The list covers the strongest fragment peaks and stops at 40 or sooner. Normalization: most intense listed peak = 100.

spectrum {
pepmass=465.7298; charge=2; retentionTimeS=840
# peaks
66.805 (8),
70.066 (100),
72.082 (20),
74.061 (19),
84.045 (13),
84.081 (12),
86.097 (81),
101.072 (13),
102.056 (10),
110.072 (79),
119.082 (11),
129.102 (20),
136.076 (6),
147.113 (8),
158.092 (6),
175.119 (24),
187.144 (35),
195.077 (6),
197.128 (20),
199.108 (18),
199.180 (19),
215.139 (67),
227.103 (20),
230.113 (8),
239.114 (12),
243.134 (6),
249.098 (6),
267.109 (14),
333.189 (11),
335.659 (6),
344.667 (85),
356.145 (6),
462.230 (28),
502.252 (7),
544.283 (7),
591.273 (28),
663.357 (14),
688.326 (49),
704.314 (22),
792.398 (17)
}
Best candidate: ELPEESAR
Match confidence: 0.99
Could also be: none in contention
Intensity explained: 59%
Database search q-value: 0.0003
From protein: Cysteine desulfurase IscS (iscS, Q1D2G6)
Species: Myxococcus xanthus
Neutral mass: 929.445 Da
Peaks accounted for: 70.07 [Imm-P], 84.05 [Imm-E-H2O], 86.10 [Imm-L/I], 102.06 [a1], 158.09 [y1-NH3], 175.12 [y1], 199.11 [internal PE-CO], 215.14 [a2], 227.10 [internal PE], 243.13 [b2], 333.19 [y3], 335.66 [y6-H2O^2], 344.67 [y6^2], 356.15 [internal PEE], 462.23 [y4], 591.27 [y5], 688.33 [y6]

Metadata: The material is from Myxococcus xanthus DK 1622. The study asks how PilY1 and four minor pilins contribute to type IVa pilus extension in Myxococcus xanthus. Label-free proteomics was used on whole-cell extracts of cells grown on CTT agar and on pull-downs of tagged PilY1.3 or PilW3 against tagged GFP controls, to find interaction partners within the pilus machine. Recorded for this sample: strain: DK1622 derivative. The proteins underwent trypsin digestion. Acquisition instrument: Q Exactive.